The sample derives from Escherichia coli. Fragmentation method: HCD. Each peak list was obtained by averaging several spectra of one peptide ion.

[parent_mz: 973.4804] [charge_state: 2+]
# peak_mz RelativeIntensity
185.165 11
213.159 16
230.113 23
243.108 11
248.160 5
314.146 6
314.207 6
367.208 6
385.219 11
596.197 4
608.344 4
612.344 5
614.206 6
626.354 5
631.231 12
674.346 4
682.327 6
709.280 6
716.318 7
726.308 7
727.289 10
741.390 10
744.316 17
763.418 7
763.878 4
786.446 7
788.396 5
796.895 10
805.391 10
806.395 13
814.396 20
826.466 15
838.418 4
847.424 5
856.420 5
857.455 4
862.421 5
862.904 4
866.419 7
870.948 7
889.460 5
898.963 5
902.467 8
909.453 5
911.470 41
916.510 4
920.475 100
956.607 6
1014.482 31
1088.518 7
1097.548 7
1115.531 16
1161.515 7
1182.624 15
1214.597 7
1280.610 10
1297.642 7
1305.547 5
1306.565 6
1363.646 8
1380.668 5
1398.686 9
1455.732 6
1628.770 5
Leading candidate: VLTQT(+42.01)M(+15.99)VTSADEGGLHTK
Match confidence: 99%
Modified residues: acetylation on T5 and oxidation on M6
Elemental formula: C81H136N22O31S
Bond coverage: 10 of 17
Protein's organism: Escherichia coli
Identified fragments:
248.16: y2+
385.22: y3+
612.34: y6+
741.39: y7+
856.42: y8+
1014.48: y10+
1115.53: y11+
1214.60: y12+
213.16: b2+
314.21: b3+
367.21: y3-H2O+
1297.64: y13-CH4SO+
814.40: b7-NH3+
185.17: a2+